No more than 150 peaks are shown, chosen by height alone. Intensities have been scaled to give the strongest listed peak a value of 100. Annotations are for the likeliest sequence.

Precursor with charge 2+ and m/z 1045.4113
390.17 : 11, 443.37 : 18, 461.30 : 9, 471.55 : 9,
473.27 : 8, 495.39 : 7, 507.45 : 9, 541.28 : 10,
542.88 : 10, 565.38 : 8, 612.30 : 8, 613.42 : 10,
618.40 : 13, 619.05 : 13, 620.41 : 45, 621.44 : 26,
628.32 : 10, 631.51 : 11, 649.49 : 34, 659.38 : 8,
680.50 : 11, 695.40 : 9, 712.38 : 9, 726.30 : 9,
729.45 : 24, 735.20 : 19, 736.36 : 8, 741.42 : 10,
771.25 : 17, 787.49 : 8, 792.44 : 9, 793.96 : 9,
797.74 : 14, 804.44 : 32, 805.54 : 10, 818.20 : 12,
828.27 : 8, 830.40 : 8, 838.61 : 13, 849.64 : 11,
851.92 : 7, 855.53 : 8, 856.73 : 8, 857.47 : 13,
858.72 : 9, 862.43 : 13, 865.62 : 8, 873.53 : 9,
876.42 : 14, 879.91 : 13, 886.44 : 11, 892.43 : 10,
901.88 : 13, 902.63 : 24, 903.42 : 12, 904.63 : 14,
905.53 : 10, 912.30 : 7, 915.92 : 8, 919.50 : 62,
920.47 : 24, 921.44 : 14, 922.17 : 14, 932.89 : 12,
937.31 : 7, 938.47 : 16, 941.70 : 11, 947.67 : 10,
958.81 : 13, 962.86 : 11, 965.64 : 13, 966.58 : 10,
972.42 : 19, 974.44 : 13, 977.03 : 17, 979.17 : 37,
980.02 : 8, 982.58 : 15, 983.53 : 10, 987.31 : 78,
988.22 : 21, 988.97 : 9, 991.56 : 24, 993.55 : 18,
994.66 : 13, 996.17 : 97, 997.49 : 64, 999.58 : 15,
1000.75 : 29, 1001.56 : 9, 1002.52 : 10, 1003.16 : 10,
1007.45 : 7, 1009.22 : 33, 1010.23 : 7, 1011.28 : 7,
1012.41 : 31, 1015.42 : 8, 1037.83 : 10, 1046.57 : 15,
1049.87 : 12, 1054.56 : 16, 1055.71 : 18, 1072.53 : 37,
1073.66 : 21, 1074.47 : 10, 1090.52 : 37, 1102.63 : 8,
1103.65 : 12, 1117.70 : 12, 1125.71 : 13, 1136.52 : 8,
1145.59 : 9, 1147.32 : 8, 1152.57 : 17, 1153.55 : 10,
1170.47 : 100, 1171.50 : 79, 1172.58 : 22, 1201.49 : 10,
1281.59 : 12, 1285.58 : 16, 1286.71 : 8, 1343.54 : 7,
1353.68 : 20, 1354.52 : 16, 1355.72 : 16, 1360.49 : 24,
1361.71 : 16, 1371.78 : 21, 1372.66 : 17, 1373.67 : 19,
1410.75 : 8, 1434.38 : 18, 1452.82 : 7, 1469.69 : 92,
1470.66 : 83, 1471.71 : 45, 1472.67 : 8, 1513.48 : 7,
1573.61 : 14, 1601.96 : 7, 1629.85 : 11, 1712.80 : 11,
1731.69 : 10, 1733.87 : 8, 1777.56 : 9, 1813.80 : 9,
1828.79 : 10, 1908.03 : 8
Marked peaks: y5 = 541.28 | y6 +S = 628.32 | y7 +T = 729.45 | y8 +Y[Phospho] = 972.42 | y10 +PT = 1170.47 | y11 +D = 1285.58 | y12 +S = 1372.66 | y13 +P = 1469.69 | b3 +FLE = 390.17 | b5 +DD = 620.41 | b7 +PS = 804.44 | b8 +D = 919.50 | y5-98 = 443.37 | y7-98 = 631.51 | y7-17 = 712.38 | y10-98 = 1072.53 | y10-18 = 1152.57 | y13-98 = 1371.78 | b11-17 = 1343.54 | y16 or b15 = 1828.79 | precursor-98(2+) = 996.17 | b7 iso1 = 805.54 | b8 iso1 = 920.47 | y10-98 iso1 = 1073.66 | y10 iso1 = 1171.50 | y11 iso1 = 1286.71 | y13 iso1 = 1470.66
Peptide matches: {"FLEDDPSDPTY[Phospho]TSS[Phospho]LGGK as its M+1 isotope": "75%", "FLEDDPSDPTY[Phospho]TS[Phospho]SLGGK as its M+1 isotope": "15%"}
Organism: Homo sapiens

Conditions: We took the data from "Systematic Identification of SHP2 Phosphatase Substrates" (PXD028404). organism=Homo sapiens. EGF-stimulated HEK293 cells; tryptic digestion; phosphopeptides enriched by PolyMAC after immunoprecipitation, or by PT66 pY antibody plus PolyMAC for global analysis; LC-MS/MS on LTQ Orbitrap Velos; Proteome Discoverer 2.2. Sample details: strain: HEK293 SHP2 knockout; material: cells; genotype: wild-type SHP2; treatment: EGF; extract: global, PT66 phosphotyrosine antibody and PolyMAC enrichment. Peptides were generated by digestion with trypsin. Instrument and fragmentation method: LTQ Orbitrap Velos, CID. The fragment scans are low resolution (about ±0.5 m/z).